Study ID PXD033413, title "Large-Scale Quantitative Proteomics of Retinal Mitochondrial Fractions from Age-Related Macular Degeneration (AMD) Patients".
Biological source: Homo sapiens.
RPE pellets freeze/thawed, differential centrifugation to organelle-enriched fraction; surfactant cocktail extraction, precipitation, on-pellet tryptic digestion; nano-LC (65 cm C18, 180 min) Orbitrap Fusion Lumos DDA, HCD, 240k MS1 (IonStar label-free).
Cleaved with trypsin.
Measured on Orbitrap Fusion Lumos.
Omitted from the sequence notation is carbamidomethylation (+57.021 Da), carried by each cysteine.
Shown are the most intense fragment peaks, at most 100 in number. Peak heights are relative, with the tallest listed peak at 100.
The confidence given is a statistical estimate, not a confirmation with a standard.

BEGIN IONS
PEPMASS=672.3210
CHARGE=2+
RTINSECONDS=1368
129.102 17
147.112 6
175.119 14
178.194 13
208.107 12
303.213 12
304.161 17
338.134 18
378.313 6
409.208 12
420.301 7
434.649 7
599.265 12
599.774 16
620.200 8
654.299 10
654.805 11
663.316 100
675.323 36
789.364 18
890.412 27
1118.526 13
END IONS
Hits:
- QPEVTNPCDRK (99%)
PTMs: only the fixed ones
Theoretical neutral mass: 1342.6299 Da
Error: -1.9 ppm
From protein: Prolow-density lipoprotein receptor-related protein 1 (LRP1, Q07954)
Location: 4144-4154
Taxon: Homo sapiens
Residues the ladder does not order: Q1-P2, E3-V4, P7-D9
Matched peaks:
mz,ion
147.112,y1+
303.213,y2+
675.323,y5+
789.364,y6+
890.412,y7+
1118.526,y9+
599.265,b10++
129.102,y1-H2O+
599.774,y10-NH3++
208.107,b2-H2O+
338.134,b3-NH3+
663.316,p-H2O++